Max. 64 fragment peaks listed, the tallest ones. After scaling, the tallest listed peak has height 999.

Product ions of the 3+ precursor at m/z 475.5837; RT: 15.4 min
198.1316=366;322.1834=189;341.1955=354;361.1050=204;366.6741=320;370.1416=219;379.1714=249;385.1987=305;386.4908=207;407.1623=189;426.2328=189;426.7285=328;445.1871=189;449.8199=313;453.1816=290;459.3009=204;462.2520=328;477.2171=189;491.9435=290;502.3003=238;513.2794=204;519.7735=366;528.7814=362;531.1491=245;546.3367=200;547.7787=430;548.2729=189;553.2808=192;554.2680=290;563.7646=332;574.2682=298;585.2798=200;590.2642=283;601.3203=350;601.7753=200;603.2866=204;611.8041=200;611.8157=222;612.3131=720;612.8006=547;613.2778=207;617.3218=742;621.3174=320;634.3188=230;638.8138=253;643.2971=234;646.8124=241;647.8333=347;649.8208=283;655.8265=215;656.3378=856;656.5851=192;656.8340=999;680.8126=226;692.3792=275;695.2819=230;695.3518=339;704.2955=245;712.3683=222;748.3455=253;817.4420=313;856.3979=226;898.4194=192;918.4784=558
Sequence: LAQGHTTVDE[Methyl]LAR (doubtful)
Neutral mass: 1423.729 Da
Matched peaks: y4 (502.3003), y9-NH3²⁺ (519.7735), y10-H2O²⁺ (547.7787), y10-NH3²⁺ (548.2729), y11-H2O²⁺ (611.8157), y11-NH3²⁺ (612.3131), y5 (617.3218), y12-NH3²⁺ (647.8333), y12²⁺ (656.3378), y12²⁺+i (656.8340), y7 (817.4420), y8 (918.4784)

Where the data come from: The material is from Homo sapiens. The sample: strain: HIEC-6; treatment: control IgG pull-down; extract: immunoprecipitation. Enzymatic digestion was performed using trypsin. The instrument in this experiment was Bruker Daltonics timsTOF series.